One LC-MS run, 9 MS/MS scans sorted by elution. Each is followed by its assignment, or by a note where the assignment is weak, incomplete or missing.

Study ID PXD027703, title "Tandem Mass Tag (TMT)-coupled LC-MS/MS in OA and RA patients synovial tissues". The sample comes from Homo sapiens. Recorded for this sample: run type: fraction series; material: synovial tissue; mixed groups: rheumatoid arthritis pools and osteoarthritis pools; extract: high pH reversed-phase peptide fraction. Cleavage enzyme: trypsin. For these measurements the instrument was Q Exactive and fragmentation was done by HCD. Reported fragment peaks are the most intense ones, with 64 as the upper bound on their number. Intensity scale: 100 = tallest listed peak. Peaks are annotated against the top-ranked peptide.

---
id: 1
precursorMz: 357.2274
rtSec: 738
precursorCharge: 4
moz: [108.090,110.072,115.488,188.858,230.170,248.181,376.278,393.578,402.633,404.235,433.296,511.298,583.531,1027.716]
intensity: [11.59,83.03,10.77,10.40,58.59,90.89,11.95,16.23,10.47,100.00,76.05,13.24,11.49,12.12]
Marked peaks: no ion series assigned
Likeliest peptide: unassigned
Neutral mass: 1424.880 Da

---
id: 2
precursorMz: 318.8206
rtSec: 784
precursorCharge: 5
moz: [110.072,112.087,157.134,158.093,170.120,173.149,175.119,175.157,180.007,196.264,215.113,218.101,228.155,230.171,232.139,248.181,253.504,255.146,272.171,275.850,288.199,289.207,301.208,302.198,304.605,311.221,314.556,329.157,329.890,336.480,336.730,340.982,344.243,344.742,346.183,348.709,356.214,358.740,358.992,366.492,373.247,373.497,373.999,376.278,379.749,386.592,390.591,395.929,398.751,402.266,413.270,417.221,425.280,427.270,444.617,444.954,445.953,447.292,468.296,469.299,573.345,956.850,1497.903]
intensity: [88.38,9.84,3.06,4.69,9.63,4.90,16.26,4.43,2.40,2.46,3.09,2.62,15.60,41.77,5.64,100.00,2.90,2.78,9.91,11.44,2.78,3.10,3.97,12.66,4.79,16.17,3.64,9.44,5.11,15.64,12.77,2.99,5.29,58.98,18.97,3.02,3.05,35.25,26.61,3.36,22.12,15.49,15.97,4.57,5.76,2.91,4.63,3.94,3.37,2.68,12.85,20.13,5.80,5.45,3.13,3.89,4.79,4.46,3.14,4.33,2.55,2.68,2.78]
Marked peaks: no ion series assigned
Likeliest peptide: none found
Neutral mass: 1589.067 Da

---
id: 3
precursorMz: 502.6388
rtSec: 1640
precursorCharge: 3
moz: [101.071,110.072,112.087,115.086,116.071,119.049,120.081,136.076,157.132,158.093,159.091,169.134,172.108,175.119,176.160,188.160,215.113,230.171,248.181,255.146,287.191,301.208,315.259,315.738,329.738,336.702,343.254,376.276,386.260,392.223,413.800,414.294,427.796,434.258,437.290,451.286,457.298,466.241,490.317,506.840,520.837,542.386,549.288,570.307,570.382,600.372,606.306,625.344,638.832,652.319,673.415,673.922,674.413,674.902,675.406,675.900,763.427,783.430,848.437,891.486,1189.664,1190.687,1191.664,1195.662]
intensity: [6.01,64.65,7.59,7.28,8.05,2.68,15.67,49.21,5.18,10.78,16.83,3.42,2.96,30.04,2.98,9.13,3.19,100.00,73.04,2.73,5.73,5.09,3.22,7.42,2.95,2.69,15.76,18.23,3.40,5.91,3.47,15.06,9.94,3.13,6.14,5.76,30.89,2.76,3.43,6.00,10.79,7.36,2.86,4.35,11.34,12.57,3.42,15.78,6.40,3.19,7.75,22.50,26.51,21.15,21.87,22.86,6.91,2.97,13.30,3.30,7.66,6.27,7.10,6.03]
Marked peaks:
- R-NH3 immonium, 112.087
- Y immonium, 136.076
- y1-NH3, 158.093
- W immonium, 159.091
- y1, 175.119
- y2-NH3, 215.113
- intact tag, 230.171
- b1, 301.208
- b2²⁺, 329.738
- b4²⁺, 427.796
- y4, 466.241
- b5²⁺, 520.837
- y5, 652.319
- y7, 848.437
Likeliest peptide: (tmt)-AK(tmt)PVWYAGR
Confidence: more likely than not
Close rivals: none in contention
Neutral mass: 1504.895 Da

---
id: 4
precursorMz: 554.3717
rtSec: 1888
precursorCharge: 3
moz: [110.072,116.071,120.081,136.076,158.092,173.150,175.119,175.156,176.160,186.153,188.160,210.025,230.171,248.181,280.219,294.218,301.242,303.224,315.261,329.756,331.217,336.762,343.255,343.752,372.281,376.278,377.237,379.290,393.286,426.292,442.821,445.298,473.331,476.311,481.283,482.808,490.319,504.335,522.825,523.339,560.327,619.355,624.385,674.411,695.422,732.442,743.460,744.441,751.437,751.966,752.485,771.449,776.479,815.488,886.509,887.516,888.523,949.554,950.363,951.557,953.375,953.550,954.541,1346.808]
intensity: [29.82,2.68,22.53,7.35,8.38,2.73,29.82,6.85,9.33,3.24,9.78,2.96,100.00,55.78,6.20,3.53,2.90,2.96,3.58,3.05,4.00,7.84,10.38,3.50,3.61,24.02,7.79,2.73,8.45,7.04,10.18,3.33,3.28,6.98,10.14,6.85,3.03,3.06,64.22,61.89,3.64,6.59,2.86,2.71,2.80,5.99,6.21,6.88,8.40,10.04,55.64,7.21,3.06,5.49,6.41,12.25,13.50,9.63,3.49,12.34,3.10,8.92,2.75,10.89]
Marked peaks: no ion series assigned
Likeliest peptide: unknown
Neutral mass: 1660.093 Da

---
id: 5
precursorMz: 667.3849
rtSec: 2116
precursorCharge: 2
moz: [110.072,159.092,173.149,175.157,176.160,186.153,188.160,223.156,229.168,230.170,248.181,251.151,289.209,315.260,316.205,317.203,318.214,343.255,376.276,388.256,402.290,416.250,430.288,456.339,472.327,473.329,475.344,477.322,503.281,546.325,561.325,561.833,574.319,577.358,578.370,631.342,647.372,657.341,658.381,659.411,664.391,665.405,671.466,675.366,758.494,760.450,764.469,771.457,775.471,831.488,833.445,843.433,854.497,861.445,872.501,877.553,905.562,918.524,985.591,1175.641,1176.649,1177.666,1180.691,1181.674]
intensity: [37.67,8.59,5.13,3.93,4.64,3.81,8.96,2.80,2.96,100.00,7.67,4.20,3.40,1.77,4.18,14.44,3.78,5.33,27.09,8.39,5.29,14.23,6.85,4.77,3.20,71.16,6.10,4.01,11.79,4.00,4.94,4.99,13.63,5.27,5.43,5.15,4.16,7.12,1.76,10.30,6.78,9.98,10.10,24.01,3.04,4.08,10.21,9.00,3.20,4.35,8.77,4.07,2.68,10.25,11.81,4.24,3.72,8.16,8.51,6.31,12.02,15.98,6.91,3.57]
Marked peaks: no ion series assigned
Likeliest peptide: unassigned
Neutral mass: 1332.755 Da
Some peaks fit a peptide that may have been co-isolated: (tmt)-SIFSPVVK(tmt), charge 2, m/z 667.93; its peaks: y1 376.276, b2 430.288, y2 475.344, b3 577.358, b4 664.391, y4 671.466, y5 758.494, y6 905.562

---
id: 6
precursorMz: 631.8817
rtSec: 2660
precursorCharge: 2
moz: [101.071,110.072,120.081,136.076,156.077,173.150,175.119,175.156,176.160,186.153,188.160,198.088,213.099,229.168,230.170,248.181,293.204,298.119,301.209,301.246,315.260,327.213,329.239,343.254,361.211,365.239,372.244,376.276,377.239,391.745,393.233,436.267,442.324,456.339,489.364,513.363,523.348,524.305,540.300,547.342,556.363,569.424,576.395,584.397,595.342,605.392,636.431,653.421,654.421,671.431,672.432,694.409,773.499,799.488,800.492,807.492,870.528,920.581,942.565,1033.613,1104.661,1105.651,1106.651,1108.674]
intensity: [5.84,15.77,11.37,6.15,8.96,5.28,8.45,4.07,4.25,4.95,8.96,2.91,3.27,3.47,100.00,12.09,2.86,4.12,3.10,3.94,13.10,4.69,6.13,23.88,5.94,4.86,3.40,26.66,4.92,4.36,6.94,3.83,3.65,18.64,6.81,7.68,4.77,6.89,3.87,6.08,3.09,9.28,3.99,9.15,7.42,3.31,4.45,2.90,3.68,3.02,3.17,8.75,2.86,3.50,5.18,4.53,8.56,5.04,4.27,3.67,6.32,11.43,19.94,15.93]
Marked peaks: no ion series assigned
Likeliest peptide: not identified
Neutral mass: 1261.749 Da

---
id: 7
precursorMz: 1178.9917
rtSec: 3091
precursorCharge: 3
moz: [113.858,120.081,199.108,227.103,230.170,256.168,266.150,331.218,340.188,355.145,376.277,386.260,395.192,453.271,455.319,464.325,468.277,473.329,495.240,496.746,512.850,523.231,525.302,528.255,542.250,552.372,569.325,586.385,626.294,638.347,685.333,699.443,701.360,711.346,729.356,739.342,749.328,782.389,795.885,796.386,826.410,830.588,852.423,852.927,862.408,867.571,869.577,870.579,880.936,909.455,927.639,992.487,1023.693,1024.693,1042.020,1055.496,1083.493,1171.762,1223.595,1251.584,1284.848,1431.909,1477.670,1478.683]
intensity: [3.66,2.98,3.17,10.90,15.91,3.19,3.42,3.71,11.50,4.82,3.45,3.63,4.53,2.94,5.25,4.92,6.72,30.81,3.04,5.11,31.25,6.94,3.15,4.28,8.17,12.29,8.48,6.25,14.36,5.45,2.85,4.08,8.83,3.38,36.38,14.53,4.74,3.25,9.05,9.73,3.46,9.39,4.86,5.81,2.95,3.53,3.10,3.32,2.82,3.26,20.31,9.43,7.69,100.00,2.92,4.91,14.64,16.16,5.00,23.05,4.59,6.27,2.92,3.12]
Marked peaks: no ion series assigned
Likeliest peptide: unknown
Neutral mass: 3533.953 Da

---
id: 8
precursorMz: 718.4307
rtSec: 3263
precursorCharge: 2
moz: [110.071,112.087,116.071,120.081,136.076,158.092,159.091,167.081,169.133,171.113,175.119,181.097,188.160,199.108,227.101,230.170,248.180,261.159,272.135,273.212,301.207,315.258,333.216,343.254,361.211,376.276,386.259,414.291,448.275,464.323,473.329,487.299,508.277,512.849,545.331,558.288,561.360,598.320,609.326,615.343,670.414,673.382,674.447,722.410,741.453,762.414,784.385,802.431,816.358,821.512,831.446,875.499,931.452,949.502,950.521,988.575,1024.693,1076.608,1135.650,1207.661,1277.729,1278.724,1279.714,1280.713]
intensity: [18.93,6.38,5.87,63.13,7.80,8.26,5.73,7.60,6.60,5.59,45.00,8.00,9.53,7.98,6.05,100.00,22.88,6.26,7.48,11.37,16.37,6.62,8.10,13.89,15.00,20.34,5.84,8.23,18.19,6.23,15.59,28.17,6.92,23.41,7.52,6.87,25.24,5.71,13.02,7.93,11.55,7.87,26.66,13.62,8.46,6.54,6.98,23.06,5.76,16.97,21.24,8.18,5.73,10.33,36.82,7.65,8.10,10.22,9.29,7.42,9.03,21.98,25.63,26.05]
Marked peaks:
- R-NH3 immonium, 112.087
- F immonium, 120.081
- y1-NH3, 158.092
- y1, 175.119
- intact tag, 230.170
- a1, 273.212
- b1, 301.207
- b2, 448.275
- b3, 561.360
- y5-NH3, 598.320
- y5, 615.343
- b4, 674.447
- y6, 762.414
- b5, 821.512
- y7, 875.499
- y8, 988.575
- y9, 1135.650
Likeliest peptide: (tmt)-AFLLFPTIER
Confidence: highly likely
Close rivals: none in contention
Formula: C67[13C]4H111N14[15N]O16
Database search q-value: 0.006
Source protein: Lipid droplet-associated hydrolase (LDAH, Q9H6V9)
Position in protein: 160-169
Organism: Homo sapiens
Neutral mass: 1434.847 Da

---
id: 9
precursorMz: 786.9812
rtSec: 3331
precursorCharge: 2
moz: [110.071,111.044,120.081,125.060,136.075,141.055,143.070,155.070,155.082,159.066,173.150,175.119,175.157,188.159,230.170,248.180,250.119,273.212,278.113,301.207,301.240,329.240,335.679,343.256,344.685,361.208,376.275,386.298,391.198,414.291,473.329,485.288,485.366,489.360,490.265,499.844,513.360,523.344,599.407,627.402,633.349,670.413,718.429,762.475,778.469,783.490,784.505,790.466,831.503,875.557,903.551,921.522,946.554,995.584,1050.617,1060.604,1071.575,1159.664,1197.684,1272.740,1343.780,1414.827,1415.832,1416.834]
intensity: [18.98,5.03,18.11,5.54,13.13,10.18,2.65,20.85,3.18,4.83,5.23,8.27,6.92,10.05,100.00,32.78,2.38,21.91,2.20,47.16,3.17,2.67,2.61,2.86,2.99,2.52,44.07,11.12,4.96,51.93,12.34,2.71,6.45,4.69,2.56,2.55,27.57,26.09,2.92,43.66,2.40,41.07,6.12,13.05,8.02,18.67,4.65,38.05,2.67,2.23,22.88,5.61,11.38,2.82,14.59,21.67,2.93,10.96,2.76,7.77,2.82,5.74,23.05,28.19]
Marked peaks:
- H immonium, 110.071
- Y immonium, 136.075
- intact tag, 230.170
- a1, 273.212
- b1, 301.207
- y1, 376.275
- a2, 386.298
- b2, 414.291
- a3, 485.366
- b3, 513.360
- p-NH3²⁺, 778.469
- y7, 1060.604
- y8, 1159.664
- b9, 1197.684
Likeliest peptide: (tmt)-AIVGHVDLYK(tmt)
Confidence: about even
Close rivals: none in contention
Neutral mass: 1571.948 Da